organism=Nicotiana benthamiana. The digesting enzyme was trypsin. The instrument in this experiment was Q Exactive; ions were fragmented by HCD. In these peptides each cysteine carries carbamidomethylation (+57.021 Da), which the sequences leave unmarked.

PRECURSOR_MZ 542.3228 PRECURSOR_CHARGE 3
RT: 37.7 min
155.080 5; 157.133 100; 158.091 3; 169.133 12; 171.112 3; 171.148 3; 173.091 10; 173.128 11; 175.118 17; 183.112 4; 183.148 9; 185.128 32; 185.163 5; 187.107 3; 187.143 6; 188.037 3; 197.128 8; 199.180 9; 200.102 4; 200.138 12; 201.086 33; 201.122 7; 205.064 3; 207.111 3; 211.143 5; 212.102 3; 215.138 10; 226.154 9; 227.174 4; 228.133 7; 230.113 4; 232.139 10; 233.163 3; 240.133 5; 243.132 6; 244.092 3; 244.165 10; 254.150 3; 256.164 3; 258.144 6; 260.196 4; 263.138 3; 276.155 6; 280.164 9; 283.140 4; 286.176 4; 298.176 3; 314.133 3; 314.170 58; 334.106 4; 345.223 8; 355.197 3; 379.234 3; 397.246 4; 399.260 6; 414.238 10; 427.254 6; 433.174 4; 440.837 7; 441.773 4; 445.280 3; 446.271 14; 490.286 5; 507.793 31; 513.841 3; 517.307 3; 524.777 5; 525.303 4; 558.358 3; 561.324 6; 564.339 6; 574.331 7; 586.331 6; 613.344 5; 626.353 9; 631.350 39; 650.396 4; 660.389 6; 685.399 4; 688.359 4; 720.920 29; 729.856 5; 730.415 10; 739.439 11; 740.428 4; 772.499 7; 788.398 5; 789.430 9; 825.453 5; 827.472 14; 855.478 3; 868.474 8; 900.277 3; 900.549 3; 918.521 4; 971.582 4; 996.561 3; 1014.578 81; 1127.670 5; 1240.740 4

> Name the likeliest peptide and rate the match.
AIAELIPKEVATIEK
Certainty: confident

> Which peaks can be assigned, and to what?
a2 157.133
y9 1014.578
internal IAE 314.170
b2 185.128
y9(2+) 507.793
y13(2+) 720.920
y7 789.430
internal PKEVAT 626.353
y5 561.324
y2-H2O 258.144
internal IAEL 427.254
y6 660.389
y2 276.155
y10(2+) 564.339
y10 1127.670
y4 490.286
y12(2+) 685.399
internal PKEVA 525.303
y11 1240.740
internal ATI 286.176
y9-H2O 996.561
b3 256.164
internal PKE 355.197

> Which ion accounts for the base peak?
The identity of the m/z 157.133 peak is a2: the first 2 residues (AI), charge 1+, minus CO.

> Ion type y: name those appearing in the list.
y2, y4, y5, y6, y7, y9, y10, y11, y12 and y13.

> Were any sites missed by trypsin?
1 in total, after K8.